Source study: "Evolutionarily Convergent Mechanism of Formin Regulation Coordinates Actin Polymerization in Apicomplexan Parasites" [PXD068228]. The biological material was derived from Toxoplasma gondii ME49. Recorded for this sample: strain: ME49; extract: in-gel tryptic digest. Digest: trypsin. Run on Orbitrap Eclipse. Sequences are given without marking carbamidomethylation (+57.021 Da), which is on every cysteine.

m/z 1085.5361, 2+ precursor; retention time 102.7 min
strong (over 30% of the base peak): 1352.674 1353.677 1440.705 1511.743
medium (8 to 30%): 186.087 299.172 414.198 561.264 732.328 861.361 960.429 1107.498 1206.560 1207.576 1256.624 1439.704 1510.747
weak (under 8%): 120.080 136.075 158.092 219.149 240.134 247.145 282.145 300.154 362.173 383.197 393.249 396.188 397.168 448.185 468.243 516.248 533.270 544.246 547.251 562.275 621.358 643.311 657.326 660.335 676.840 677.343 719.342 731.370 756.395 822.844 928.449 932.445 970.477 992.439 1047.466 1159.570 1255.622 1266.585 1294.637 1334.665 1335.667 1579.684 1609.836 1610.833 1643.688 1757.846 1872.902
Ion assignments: 393.249 (y3 +FVK); 621.358 (y5 +EV); 970.477 (y8 +SFD); 1255.622 (y11 +PST); 1352.674 (y12 +P); 676.840 (y12²⁺); 1439.704 (y13 +S); 1510.747 (y14 +A); 186.087 (b2 +NA); 299.172 (b3 +L); 414.198 (b4 +D); 561.264 (b5 +F); 660.335 (b6 +V); 731.370 (b7 +A); 1334.665 (y12-H2O); 282.145 (b3-NH3); 396.188 (b4-H2O); 397.168 (b4-NH3); 544.246 (b5-NH3); 643.311 (b6-NH3); 158.092 (a2); 533.270 (a5); 300.154 (internal ALD); 362.173 (internal DFV); 120.080 (imm. F); 677.343 (y12²⁺ iso1); 1335.667 (y12-H2O iso1)
Peptide call: NALDFVASPPSTSFDEVFVK 0.99
Modifications: none
Formula: C100H148N22O32
Calculated mass: 2169.0630 Da
Precursor error: -2.5 ppm
Explained intensity: 41%
Neutral mass: 2169.058 Da